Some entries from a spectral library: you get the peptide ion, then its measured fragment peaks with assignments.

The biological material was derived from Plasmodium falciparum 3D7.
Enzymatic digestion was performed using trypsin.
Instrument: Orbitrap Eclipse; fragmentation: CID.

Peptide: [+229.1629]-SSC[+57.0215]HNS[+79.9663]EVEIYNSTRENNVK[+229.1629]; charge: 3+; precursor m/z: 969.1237
376.276(219) y1
564.266(99) b3
621.276(136) b9-98^2
645.853(88) y9^2
701.325(131) b4
703.431(129) y4
727.385(108) y10^2
727.886(176) y10^2 M+1
775.419(78) y11-17^2
783.927(367) y11^2
784.428(393) y11^2 M+1
815.368(181) b5
832.473(98) y5
839.939(69) y12-17^2
848.448(92) y12^2
848.950(158) y12^2 M+1
871.500(89)
884.397(152) b6-98
884.759(84)
897.982(169) y13^2
898.481(245) y13^2 M+1
900.458(130)
906.462(167)
919.119(119)
920.465(323)
924.457(114)
924.792(498)
926.797(200)
942.469(222)
942.803(999)
953.500(75) y14-18^2
953.999(156) y14-17^2
957.451(238)
988.973(67)
997.013(142) y15-98^2
997.515(255) y15-98^2 M+1
1013.433(93) b7-98
1046.020(75)
1053.485(71)
1054.031(106) y16-98^2
1054.537(276)
1122.566(77) y17-98^2
1123.066(136) y17-98^2 M+1
1167.529(95)
1194.568(100)
1202.572(77) y18-98^2
1203.075(185) y18-98^2 M+1
1216.555(75) b19-98^2
1217.059(222)
1225.567(65)
1226.070(114)
1234.579(73)
1237.593(82)
1241.544(176) b9-98
1246.598(184)
1266.048(77)
1281.109(183)
1289.612(73)
1290.114(207)
1308.117(122)
1316.625(141)
1317.122(341)
1325.132(116)
1325.633(513)
Estimated probability: 99%

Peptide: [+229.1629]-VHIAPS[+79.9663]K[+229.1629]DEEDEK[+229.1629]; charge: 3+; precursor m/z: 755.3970
230.170(195) whole tag
301.244(93) a1
329.239(220) b1
376.276(232) y1
466.298(219) b2
505.319(353) y2
571.296(86)
579.383(303) b3
620.345(84) y3
644.894(325) b8-98^2
650.419(422) b4
653.899(175)
675.861(148) y7^2
684.016(185)
688.824(82)
690.019(326)
693.881(102) b8^2
697.347(88)
697.398(127)
697.897(657)
706.129(88)
706.355(927)
706.408(999)
706.617(153)
710.375(142) y8-98^2
716.734(119)
726.614(148)
728.740(153)
730.630(448)
730.876(541)
731.120(505)
731.364(100)
733.894(139)
735.556(225)
735.747(161)
735.942(192)
735.992(94)
736.151(209)
736.223(80)
737.428(104)
738.409(226)
742.543(161)
742.743(118)
742.941(144)
746.341(106)
746.886(452)
758.900(477) y9-98^2
773.937(85) b10-98^2
784.437(89)
784.939(132)
794.417(509) y10-98^2
807.887(98) y9^2
831.450(357) b11-98^2
850.960(251) y11-98^2
860.425(86) y5-18
878.432(282) y5
895.951(119)
896.428(84)
904.968(85)
919.490(578) y12-98^2
968.490(79)
969.011(232)
1004.535(111)
1005.039(362)
Estimated probability: 99%